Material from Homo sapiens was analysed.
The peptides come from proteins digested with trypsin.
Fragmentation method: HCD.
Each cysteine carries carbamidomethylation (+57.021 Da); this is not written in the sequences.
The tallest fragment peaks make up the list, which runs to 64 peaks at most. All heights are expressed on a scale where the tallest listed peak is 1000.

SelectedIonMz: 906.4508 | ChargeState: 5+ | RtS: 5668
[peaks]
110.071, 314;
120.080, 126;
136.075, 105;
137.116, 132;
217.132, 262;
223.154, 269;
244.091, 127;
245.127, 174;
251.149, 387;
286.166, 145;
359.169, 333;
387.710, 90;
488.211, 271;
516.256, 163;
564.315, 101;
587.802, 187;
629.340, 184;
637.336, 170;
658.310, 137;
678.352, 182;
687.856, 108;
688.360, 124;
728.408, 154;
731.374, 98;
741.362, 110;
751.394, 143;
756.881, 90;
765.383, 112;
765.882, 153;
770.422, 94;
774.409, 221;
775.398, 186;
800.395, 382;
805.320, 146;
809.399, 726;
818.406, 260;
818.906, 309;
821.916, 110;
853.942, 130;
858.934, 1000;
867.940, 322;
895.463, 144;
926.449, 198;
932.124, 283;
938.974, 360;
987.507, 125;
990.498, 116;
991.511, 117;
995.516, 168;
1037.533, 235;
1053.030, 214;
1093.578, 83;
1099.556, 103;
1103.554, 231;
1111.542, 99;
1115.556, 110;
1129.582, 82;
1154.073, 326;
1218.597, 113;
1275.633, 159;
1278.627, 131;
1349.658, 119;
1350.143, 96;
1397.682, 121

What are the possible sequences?
HIAELNPYVHVTSSSVPFNETTDLSFLDKYQCVVLTEM[+15.9949]K
Confidence: 90%

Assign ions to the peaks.
858.934: b16-H2O^2
809.399: b15-H2O^2
251.149: b2
938.974: y15^2
359.169: internal-PFN
1154.073: y19^2
867.940: b16^2
110.071: H immonium
818.906: b15^2 iso1
932.124: y23^3
488.211: internal-PFNE
223.154: a2
217.132: internal-PF-CO
818.406: b15^2
1037.533: b9
1103.554: y18^2
1053.030: y17^2
587.802: b10^2
775.398: b7
678.352: b6
245.127: internal-PF
637.336: b11^2
995.516: y16^2
1275.633: y21^2
765.882: b14-H2O^2
895.463: y14^2
244.091: internal-NE
120.080: F immonium
688.360: b12^2 iso1
1397.682: y23^2
1218.597: y20^2
765.383: y12^2
821.916: y13^2
741.362: b20^3
687.856: b12^2
136.075: Y immonium
564.315: b5
1111.542: b20^2
731.374: b13^2